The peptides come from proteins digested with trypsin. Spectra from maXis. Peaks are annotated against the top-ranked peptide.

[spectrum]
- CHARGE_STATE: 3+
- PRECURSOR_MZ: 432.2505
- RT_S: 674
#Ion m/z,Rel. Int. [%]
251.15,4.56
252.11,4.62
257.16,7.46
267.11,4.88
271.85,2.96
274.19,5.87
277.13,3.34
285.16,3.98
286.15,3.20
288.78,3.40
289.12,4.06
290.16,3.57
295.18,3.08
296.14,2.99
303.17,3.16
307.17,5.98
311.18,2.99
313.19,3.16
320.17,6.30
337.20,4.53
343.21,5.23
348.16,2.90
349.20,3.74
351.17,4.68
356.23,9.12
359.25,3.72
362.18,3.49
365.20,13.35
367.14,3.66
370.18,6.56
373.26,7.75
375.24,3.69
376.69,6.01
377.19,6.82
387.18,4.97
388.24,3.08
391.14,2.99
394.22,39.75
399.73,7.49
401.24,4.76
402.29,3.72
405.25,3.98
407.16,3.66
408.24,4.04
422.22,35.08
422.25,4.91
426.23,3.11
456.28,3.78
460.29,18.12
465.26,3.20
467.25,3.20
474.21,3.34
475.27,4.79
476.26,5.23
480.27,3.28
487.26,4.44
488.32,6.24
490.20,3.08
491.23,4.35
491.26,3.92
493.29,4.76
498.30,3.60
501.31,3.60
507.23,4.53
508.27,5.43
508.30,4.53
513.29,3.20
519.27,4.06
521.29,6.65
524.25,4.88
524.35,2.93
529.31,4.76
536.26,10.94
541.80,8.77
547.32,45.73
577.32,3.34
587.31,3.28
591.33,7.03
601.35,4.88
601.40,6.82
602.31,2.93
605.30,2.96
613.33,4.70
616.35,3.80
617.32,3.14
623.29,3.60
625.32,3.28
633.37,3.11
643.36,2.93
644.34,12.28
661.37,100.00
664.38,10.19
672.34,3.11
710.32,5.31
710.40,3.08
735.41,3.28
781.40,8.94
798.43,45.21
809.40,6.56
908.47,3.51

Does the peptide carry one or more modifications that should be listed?
No.

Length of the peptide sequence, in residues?
Number of residues: 13.

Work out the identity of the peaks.
274.19: y2, 373.26: y3, 460.29: y4, 547.32: y5, 661.37: y6, 798.43: y7, 541.80: y11 2+, 591.33: y12 2+, 257.16: y2-NH3, 356.23: y3-NH3, 529.31: y5-H2O, 643.36: y6-H2O, 644.34: y6-NH3, 781.40: y7-NH3, 476.26: y9-NH3 2+, 616.35: b7-H2O, 251.15: int. LH, 285.16: int. GGGL, 289.12: int. NSS, 365.20: int. LHN, 422.22: int. GLHN

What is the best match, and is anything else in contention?
LVGGGLHNSSVVR
Posterior probability: 99%

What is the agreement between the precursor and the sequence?
That is an error of +11.1 ppm, since the calculated m/z is 432.2457.

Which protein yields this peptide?
CCT-theta (F2DUH3), residues 230 to 242 (not unique: other genes encoding it, 1).